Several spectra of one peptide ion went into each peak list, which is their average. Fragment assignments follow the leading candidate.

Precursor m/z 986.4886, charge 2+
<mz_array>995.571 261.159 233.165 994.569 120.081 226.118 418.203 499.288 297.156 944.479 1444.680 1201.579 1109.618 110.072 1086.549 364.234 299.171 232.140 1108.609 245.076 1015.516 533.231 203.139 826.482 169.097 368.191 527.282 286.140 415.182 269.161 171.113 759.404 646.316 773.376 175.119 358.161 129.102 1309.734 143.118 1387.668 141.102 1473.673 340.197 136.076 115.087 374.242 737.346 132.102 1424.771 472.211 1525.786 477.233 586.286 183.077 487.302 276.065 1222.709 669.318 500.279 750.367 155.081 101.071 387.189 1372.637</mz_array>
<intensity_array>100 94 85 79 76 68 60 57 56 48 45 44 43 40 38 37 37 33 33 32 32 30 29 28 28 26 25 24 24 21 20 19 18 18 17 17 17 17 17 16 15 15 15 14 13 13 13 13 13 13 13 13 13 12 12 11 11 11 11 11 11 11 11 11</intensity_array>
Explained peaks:
132.102: y1 +L
203.139: y2 +A
499.288: y6
261.159: b2 +LF
374.242: b3 +I
1372.637: b11
1473.673: b12 +T
737.346: b12++
586.286: b5-NH3
233.165: a2
226.118: internal PAG
297.156: internal PAGA
368.191: internal PAGAA
415.182: internal TDTP
120.081: imm(F)
136.076: imm(Y)
Best hit: LFIDNFDKYTDTPAGAAL
Chance of being right: 0.90
Runners-up: none
Modifications: none | Monoisotopic mass: 1970.9626 Da | Share of listed intensity explained: 33% | Cleavages seen: 6 of 17 | From protein: Phosphoenolpyruvate carboxykinase (ATP) (pckA, P22259)

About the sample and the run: Source organism: Escherichia coli. Precursor fragmentation: HCD.